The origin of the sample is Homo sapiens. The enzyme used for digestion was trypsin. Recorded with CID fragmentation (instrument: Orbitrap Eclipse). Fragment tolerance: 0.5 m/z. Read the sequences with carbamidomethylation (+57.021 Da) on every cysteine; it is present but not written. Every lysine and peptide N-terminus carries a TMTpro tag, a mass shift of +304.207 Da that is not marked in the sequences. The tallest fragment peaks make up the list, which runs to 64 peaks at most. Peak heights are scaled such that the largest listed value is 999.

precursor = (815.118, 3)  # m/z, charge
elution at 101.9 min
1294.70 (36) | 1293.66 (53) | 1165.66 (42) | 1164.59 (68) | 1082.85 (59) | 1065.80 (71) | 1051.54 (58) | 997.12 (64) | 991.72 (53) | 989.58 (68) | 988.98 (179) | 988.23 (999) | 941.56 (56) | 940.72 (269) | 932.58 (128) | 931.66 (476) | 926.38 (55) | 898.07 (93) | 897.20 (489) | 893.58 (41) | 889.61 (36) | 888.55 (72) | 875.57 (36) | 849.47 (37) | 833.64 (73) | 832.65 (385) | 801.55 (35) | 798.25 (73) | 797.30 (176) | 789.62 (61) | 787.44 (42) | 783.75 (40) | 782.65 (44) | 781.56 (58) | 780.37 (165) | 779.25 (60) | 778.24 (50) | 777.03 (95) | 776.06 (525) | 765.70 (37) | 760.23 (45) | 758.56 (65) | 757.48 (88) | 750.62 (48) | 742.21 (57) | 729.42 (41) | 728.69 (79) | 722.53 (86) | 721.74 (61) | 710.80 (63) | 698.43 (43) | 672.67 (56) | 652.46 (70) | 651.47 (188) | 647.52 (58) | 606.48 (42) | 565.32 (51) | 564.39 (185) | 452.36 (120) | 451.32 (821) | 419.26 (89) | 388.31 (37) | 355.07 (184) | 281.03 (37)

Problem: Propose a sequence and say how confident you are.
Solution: NPQIMYLEQELESLK
Estimated confidence: 99%

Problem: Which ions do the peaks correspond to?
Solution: {"b14-H2O 2+": 988.23, "y1": 451.32, "b10 2+": 776.06, "b12 2+": 897.20, "b13-H2O 2+": 931.66, "b11 2+": 832.65, "b13 2+": 940.72, "y3": 651.47, "y2": 564.39, "y4": 780.37, "y1 M+1": 452.36, "b1": 419.26, "b4": 757.48, "b5": 888.55, "y3 M+1": 652.46, "b7": 1164.59, "b14 2+": 997.12, "y4 M+1": 781.56, "b6": 1051.54, "b8 2+": 647.52, "b8": 1293.66, "y2 M+1": 565.32, "b7 M+1": 1165.66, "y5": 893.58, "a4": 729.42, "y5-H2O": 875.57, "b8 M+1": 1294.70, "b5 M+1": 889.61}

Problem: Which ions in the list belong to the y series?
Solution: y1, y2, y3, y4 and y5.